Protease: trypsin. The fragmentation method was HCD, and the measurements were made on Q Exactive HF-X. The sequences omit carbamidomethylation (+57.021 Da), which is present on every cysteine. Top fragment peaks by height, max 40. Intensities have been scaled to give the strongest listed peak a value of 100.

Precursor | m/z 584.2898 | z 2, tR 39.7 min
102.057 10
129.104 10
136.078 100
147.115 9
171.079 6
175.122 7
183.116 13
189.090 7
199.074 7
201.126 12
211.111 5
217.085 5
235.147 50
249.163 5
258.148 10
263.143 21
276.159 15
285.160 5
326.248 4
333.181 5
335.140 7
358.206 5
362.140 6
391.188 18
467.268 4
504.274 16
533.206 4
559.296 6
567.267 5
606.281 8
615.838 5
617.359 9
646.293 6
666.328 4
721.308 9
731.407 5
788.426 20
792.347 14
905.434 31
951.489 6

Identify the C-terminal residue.
Lysine (K)

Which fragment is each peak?
102.057: a1; 129.104: y1-H2O; 136.078: Y immonium; 147.115: y1; 189.090: a2; 199.074: b2-H2O; 217.085: b2; 258.148: y2-H2O; 276.159: y2; 285.160: internal-GNI; 335.140: internal-YGN; 362.140: b3-H2O; 391.188: y3; 504.274: y4; 533.206: b5-H2O; 617.359: y5; 646.293: b6-H2O; 731.407: y6; 788.426: y7; 951.489: y8

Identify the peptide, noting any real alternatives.
ESYGNIIDEK - 99%